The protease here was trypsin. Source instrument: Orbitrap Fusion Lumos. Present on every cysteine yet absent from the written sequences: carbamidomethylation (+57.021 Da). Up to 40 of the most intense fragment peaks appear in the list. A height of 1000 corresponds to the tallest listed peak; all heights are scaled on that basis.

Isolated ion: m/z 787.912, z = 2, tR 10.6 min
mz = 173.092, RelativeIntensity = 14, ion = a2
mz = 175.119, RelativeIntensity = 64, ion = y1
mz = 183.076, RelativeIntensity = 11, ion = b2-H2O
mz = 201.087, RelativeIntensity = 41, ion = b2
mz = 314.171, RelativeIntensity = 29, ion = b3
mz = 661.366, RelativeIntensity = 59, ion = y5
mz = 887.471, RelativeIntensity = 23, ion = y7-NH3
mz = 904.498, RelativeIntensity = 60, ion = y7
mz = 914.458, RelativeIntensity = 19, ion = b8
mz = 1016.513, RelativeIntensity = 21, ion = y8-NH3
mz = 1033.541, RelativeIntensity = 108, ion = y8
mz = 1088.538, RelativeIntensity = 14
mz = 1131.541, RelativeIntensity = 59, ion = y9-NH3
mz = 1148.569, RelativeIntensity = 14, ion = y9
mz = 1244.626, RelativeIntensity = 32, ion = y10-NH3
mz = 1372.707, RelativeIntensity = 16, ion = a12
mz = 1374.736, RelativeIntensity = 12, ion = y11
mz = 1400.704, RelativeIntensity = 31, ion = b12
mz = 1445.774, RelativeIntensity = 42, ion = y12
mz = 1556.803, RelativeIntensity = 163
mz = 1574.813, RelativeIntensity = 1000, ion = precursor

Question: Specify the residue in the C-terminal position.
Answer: R, arginine.

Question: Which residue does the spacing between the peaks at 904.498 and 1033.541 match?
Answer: The interval measures 129.043 and matches glutamate (E), residue mass 129.043.

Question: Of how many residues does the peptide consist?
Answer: The peptide is 13 residues long.

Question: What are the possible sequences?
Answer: EALLDESRPLFER
Confidence: 99%
Lower-ranked matches: none found

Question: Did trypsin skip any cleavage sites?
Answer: None present.

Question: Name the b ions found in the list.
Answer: b2, b3, b8 and b12.

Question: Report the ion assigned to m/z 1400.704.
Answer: The peak at m/z 1400.704 is assigned to b12, which represents the first 12 residues (EALLDESRPLFE), charge 1+.